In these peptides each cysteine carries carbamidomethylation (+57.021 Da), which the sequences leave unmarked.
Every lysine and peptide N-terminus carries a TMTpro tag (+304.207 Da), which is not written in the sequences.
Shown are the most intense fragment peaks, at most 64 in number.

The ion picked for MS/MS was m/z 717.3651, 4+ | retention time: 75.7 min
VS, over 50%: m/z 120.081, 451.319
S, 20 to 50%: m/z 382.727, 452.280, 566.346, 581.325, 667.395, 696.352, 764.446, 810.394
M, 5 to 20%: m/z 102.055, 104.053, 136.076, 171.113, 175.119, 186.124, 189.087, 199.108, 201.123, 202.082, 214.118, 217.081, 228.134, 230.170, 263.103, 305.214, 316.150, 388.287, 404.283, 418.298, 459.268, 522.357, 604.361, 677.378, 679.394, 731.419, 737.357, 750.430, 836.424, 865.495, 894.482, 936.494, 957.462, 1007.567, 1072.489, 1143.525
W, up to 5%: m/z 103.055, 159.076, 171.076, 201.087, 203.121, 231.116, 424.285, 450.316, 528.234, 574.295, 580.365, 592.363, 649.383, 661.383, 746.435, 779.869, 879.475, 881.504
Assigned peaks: 451.319 [y(1) +K] | 566.346 [y(2) +D] | 667.395 [y(3) +T] | 764.446 [y(4) +P] | 382.727 [y(4)(2+)] | 865.495 [y(5) +T] | 452.280 [b(1) +F] | 581.325 [b(2) +E] | 696.352 [b(3) +D] | 810.394 [b(4) +N] | 957.462 [b(5) +F] | 1072.489 [b(6) +D] | 1143.525 [b(7) +A] | 649.383 [y(3)-18] | 746.435 [y(4)-18] | 424.285 [a(1)] | 171.076 [int. TS-18] | 171.113 [int. TP-28] | 186.124 [int. NV-28] | 189.087 [int. TS] | 199.108 [int. TP] | 201.123 [int. VT] | 202.082 [int. SN] | 203.121 [int. VM-28] | 214.118 [int. NV] | 217.081 [int. TD] | 228.134 [int. NL] | 231.116 [int. VM] | 263.103 [int. FD] | 102.055 [immonium E] | 104.053 [immonium M] | 120.081 [immonium F] | 305.214 [cleaved tag]
Top hit: FEDNFDATSNLNVMVTPTDK
Est. probability: 99%
Calculated monoisotopic mass: 2865.4352 Da | Precursor mass error: -1.4 ppm | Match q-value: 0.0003 | Protein: Oxygen-evolving enhancer protein 2-1, chloroplastic (PSBP1, Q42029) | Taxon: Arabidopsis thaliana | Observed mass: 2865.431 Da | Order not shown by the fragments: T8-V15

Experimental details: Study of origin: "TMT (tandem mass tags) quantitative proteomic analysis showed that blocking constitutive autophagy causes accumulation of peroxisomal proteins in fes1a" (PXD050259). Sample from Arabidopsis thaliana. Recorded for this sample: material: seedlings; medium: MS solid medium. Proteins were cut into peptides with trypsin. Instrument: Q Exactive HF, HCD.